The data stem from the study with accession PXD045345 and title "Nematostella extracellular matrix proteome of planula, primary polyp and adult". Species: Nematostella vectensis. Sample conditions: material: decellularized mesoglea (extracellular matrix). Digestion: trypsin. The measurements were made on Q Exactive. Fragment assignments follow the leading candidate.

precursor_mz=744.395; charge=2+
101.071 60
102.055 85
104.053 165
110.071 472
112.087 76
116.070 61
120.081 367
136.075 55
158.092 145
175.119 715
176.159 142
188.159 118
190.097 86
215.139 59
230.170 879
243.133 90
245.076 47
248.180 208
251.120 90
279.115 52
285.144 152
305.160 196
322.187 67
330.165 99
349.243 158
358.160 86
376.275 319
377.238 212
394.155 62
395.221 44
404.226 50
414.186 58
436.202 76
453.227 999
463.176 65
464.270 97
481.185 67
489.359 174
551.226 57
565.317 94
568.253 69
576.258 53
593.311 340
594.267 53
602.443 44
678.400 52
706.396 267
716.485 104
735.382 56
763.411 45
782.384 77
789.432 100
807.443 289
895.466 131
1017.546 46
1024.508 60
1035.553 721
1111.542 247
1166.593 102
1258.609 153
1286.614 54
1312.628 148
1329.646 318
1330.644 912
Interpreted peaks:
y1+ +R	175.119
y2+ +F	322.187
y3+ +M	453.227
y4+ +D	568.253
y6+ +TL	782.384
y7+ +L	895.466
y8+ +E	1024.508
y9+ +S	1111.542
b1+ +(tmt)-F	377.238
b2+ +S	464.270
b3+ +E	593.311
b4+ +L	706.396
b5+ +T	807.443
b7+ +LD	1035.553
b8+ +M	1166.593
y1-NH3+	158.092
y2-NH3+	305.160
y3-NH3+	436.202
y4-NH3+	551.226
b5-H2O+	789.432
b7-H2O+	1017.546
a1+	349.243
a3+	565.317
a4+	678.400
precursor-H2O++	735.382
LT internal	215.139
EL internal	243.133
MF-CO internal	251.120
MF internal	279.115
SEL internal	330.165
immonium E	102.055
immonium M	104.053
immonium R-NH3	112.087
immonium F	120.081
intact tag	230.170
Match: (tmt)-FSELTLDMFR [0.99]
Molecular formula: C65[13C]4H107N14[15N]O19S
Theoretical neutral mass: 1486.7693 Da
Matched intensity: 64%
Protein: Protein SCAI (NEMVEDRAFT_v1g235769, A7SPK0)
Protein positions: 252-261
Species: Nematostella vectensis